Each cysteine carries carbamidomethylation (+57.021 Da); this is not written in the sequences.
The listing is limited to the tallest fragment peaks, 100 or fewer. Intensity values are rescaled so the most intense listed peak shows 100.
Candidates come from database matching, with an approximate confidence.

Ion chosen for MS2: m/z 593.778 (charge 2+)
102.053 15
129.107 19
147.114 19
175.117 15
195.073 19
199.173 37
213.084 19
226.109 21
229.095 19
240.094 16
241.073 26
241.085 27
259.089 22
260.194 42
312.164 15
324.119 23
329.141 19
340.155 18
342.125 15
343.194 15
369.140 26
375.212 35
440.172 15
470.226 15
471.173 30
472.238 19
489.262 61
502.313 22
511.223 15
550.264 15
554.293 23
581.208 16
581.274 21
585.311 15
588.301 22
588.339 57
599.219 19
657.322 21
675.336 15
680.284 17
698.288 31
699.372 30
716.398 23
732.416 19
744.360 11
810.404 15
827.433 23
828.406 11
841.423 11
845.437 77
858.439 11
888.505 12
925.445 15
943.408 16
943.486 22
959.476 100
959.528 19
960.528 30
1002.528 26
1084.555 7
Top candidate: [Gln->pyro-Glu]-QTEEQVNDLK, probability 0.99
PTMs: cyclisation to pyroglutamate on the N-terminus
Elemental formula: C49H79N13O21
Theoretical neutral mass: 1185.5513 Da
Matched intensity: 41%
Protein's organism: Homo sapiens
Measured neutral mass: 1185.541 Da
Order taken from the database: Q1-T2, N7-D8
Peak assignments: {"102.053": "Imm-E", "147.114": "y1", "195.073": "b2-H2O", "213.084": "b2", "260.194": "y2", "324.119": "b3-H2O", "329.141": "int. VND", "342.125": "b3", "471.173": "b4", "472.238": "y4-NH3", "489.262": "y4", "581.208": "b5-H2O", "588.339": "y5", "599.219": "b5", "680.284": "b6-H2O", "698.288": "b6", "699.372": "y6-NH3", "716.398": "y6", "827.433": "y7-H2O", "828.406": "y7-NH3", "845.437": "y7"}

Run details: Sample species: Homo sapiens. Sample conditions: strain: 201B7 induced pluripotent stem cell line (passage 32); material: cell lysate tryptic digest. The digesting enzyme was trypsin. Measurements were performed with TripleTOF 5600 as the instrument.